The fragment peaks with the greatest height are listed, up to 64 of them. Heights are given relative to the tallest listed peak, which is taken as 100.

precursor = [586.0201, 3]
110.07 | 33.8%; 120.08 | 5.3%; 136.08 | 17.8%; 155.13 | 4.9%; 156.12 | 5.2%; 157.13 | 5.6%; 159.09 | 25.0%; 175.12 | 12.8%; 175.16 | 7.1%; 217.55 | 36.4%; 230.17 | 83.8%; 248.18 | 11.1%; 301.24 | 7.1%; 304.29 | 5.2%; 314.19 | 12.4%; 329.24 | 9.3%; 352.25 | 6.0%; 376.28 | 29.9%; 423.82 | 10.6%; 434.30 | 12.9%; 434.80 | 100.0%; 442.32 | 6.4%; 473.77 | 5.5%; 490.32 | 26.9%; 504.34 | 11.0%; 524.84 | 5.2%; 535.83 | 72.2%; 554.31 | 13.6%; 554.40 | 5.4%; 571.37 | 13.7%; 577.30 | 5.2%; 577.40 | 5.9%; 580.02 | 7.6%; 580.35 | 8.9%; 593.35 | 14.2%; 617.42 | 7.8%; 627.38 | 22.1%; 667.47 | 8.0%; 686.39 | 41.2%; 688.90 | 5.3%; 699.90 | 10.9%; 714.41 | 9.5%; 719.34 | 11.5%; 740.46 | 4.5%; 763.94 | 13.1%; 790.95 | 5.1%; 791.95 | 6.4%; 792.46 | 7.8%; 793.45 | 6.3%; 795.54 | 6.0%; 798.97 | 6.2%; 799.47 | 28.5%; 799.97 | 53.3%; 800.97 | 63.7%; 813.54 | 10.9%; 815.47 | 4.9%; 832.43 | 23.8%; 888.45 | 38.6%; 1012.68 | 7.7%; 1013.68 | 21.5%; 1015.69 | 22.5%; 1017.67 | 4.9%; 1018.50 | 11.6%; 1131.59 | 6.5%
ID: (tmt)-VLEDSDLK(tmt)K(tmt) plus a sodium ion in place of a proton (+21.982 Da), site not determined (probable)
From protein: Endoplasmic reticulum chaperone BiP (Hspa5, P06761); Measured neutral mass: 1755.038 Da
What each peak is: 230.17 tag ion; 301.24 a1; 329.24 b1; 376.28 y1; 423.82 y3^2+; 442.32 b2; 535.83 y5^2+; 571.37 b3; 580.02 parent-H2O^3+; 580.35 parent-NH3^3+; 593.35 y6^2+; 686.39 b4; 714.41 y8^2+

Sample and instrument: Source species: Rattus norvegicus. Recorded for this sample: material: adenohypophysis; multiplexed conditions: negative control and GnRH (gonadorelin) treated. The proteins had been digested by trypsin. Which instrument and fragmentation? Q Exactive HF and HCD.